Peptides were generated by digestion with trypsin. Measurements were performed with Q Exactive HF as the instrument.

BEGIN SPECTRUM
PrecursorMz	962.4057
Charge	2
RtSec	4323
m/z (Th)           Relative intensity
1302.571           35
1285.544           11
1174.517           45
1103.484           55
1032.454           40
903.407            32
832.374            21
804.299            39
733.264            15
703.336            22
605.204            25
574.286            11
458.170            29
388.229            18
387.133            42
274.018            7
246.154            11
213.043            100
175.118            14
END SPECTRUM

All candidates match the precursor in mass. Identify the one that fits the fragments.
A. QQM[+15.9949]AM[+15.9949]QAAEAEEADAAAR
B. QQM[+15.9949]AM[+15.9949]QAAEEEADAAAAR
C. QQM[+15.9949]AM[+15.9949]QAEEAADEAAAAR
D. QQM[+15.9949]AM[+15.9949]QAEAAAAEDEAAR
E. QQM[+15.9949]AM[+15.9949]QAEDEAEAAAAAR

The peptide is QQM[+15.9949]AM[+15.9949]QAAEAEEADAAAR (A).

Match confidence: high, 90%
Matched peaks: y(1) = 175.118, y(2) = 246.154, b(3)-NH3 = 387.133, y(4) = 388.229, b(4)-NH3 = 458.170, y(6) = 574.286, b(5)-NH3 = 605.204, y(7) = 703.336, b(6)-NH3 = 733.264, b(7)-NH3 = 804.299, y(8) = 832.374, y(9) = 903.407, y(10) = 1032.454, y(11) = 1103.484, y(12) = 1174.517, y(13)-NH3 = 1285.544, y(13) = 1302.571